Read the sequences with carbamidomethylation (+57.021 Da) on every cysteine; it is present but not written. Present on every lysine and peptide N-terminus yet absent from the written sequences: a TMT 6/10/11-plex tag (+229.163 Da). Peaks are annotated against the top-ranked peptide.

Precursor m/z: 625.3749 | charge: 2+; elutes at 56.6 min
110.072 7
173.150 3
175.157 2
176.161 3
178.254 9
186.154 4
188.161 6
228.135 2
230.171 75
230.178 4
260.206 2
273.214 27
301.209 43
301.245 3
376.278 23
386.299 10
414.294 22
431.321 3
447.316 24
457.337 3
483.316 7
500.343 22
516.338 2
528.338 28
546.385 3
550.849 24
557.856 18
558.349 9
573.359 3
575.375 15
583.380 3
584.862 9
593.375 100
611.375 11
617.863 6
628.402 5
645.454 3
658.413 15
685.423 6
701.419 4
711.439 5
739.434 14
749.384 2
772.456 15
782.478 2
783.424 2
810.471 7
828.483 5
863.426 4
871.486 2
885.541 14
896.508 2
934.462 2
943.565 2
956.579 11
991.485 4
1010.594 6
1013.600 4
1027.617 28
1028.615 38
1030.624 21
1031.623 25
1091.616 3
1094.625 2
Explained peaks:
mz,ion
376.28,y1
447.32,y2
575.38,y3
301.21,b1
414.29,b2
528.34,b3
558.35,y3-NH3
658.41,y4-CH4SO
772.46,y5-CH4SO
885.54,y6-CH4SO
611.38,b4-CH4SO
739.43,b5-CH4SO
810.47,b6-CH4SO
273.21,a1
386.30,a2
500.34,a3
593.38,p-CH4SO²⁺
230.17,whole tag
Plausible peptides:
  ALNM[+15.9949]QAK	confident
Modifications: oxidation on M4
Molecular formula: C48[13C]8H98N12[15N]2O15S
Theoretical neutral mass: 1248.7266 Da
Mass error: +6.9 ppm
Intensity explained: 60%
Cleavages seen: 6 of 6
Precursor neutral mass: 1248.735 Da
Specificity: one end was not made by the enzyme
Stretches of unproven order: none

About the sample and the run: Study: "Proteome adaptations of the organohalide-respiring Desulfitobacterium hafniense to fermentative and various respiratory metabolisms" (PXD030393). The biological material was derived from Desulfitobacterium hafniense DCB-2. The sample: strain: DCB-2; material: cells; extract: OFF-Gel peptide fraction; fraction: 12. The peptides come from proteins digested with trypsin. Setup: Orbitrap Fusion Lumos, HCD.